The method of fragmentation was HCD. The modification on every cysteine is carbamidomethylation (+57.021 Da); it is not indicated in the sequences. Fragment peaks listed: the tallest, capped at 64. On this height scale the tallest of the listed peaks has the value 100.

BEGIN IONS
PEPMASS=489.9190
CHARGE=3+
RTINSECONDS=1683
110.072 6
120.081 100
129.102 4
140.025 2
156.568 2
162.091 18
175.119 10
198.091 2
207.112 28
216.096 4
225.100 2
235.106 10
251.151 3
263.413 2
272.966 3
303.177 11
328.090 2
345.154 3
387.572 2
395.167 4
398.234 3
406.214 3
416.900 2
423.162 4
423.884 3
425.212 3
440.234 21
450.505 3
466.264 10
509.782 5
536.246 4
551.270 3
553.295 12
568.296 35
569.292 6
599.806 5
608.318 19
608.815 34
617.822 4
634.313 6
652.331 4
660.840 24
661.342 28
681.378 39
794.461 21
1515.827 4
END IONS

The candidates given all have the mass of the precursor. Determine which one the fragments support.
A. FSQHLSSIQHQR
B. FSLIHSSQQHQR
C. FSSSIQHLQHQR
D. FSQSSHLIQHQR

D (FSQSSHLIQHQR). In terms of matched b and y ions, the counts are 8 for A, 6 for B, 7 for C and 11 for D.

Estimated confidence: firm
Assigned peaks:
| m/z | ion |
|---|---|
| 120.081 | Imm-F |
| 681.378 | y_5 |
| 568.296 | y_4 |
| 608.815 | y_10-NH3++ |
| 207.112 | a_2 |
| 661.342 | y_11++ isotope |
| 660.840 | y_11++ |
| 440.234 | y_3 |
| 794.461 | y_6 |
| 608.318 | y_10-H2O++ |
| 553.295 | y_9++ |
| 303.177 | y_2 |
| 175.119 | y_1 |
| 466.264 | y_7++ |
| 235.106 | b_2 |
| 110.072 | Imm-H |
| 509.782 | y_8++ |
| 216.096 | internal-SQ |
| 652.331 | y_11-NH3++ |
| 551.270 | y_4-NH3 |
| 345.154 | b_3-H2O |
| 251.151 | internal-HL |
| 425.212 | internal-SSHL |
| 225.100 | internal-SH |